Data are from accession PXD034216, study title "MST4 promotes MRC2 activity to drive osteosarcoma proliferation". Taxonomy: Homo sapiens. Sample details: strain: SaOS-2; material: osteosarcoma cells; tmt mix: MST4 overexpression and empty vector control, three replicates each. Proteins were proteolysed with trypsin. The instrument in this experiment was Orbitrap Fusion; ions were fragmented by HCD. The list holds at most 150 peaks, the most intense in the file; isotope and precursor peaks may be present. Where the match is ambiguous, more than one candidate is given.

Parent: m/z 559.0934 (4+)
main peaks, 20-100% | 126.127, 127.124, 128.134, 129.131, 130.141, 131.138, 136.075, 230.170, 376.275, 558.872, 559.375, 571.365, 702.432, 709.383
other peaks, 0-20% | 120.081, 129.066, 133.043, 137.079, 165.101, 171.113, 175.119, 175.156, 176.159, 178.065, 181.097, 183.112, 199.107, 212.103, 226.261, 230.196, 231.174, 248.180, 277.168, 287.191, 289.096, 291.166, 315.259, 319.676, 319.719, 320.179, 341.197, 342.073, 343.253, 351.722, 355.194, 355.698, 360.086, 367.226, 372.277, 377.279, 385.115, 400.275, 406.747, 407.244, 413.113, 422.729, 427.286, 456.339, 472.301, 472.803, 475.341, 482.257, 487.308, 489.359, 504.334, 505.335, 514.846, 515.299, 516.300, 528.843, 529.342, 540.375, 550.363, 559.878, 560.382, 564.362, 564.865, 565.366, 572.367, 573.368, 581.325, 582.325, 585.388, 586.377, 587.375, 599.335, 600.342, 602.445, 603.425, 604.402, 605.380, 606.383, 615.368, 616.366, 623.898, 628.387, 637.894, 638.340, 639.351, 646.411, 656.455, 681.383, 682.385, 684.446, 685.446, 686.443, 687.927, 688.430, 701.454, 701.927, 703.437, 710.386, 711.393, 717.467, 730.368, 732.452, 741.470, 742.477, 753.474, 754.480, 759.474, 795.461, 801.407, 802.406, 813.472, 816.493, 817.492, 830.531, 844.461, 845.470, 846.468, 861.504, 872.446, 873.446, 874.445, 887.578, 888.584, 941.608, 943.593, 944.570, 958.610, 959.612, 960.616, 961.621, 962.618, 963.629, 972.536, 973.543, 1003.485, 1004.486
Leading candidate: [TMT6plex]-VK[TMT6plex]EQLAFQVEQVK[TMT6plex]
Chance of being right: 0.90
Lower-ranked matches: none in contention
Modifications: a TMT 6/10/11-plex tag on the N-terminus, a TMT 6/10/11-plex tag on K2 and a TMT 6/10/11-plex tag on K13; Monoisotopic mass: 2232.3450 Da; Precursor mass error: -0.2 ppm; Organism: Homo sapiens; Residues whose order the peaks leave open: V1-Q4, V9-Q11
Assigned peaks: 120.08: Imm-F | 126.13: reporter ion | 127.12: reporter ion | 128.13: reporter ion | 129.13: reporter ion | 130.14: reporter ion | 131.14: reporter ion | 230.17: whole tag | 231.17: whole tag iso1 | 376.28: y1 | 377.28: y1 iso1 | 472.30: b4^2+ | 472.80: b4^2+ iso1 | 475.34: y2 | 528.84: b5^2+ | 529.34: b5^2+ iso1 | 564.36: b6^2+ | 564.87: b6^2+ iso1 | 565.37: b6^2+ iso2 | 585.39: y3-H2O | 586.38: y3-NH3 | 587.38: y3-NH3 iso1 | 637.89: b7^2+ | 701.93: b8^2+ | 943.59: b4